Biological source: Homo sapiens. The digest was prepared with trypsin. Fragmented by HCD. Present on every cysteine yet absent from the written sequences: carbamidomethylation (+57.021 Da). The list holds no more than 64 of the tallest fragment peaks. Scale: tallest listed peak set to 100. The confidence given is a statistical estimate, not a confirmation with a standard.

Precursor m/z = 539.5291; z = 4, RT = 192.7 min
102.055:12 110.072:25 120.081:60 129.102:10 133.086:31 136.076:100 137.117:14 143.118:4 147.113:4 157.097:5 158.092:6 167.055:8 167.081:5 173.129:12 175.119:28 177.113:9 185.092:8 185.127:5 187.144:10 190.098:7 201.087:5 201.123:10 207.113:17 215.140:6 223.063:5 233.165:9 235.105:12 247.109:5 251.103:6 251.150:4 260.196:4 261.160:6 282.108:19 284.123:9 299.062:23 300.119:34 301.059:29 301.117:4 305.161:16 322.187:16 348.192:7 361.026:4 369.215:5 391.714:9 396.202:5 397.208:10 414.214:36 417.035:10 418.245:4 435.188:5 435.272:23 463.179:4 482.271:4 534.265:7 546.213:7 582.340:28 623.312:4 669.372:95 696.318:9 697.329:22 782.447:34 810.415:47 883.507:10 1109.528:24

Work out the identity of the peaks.
136.076 [imm Y], 669.372 [y5], 120.081 [imm F], 810.415 [b7], 414.214 [b3], 300.119 [int PSD], 582.340 [y4], 175.119 [y1], 110.072 [imm H], 1109.528 [b10], 435.272 [y3], 697.329 [b6], 282.108 [int PSD-H2O], 322.187 [y2], 305.161 [y2-NH3], 173.129 [int IS-CO], 102.055 [imm E], 187.144 [int TI-CO], 397.208 [int PEGL], 201.123 [int IS], 883.507 [y7], 284.123 [int PEG], 233.165 [int FL-CO], 185.092 [int PS], 348.192 [int ISF], 215.140 [int TI], 158.092 [y1-NH3], 261.160 [int FL], 396.202 [b3-H2O], 157.097 [int PS-CO], 167.081 [int PS-H2O], 463.179 [int PSDY], 418.245 [y3-NH3], 251.150 [int LH]

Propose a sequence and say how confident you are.
1. YLHPEGLPSDYTISFLFR, firm, 99%

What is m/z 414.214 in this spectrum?
m/z 414.214 is due to b3, that is, the first 3 residues (YLH), charge 1+.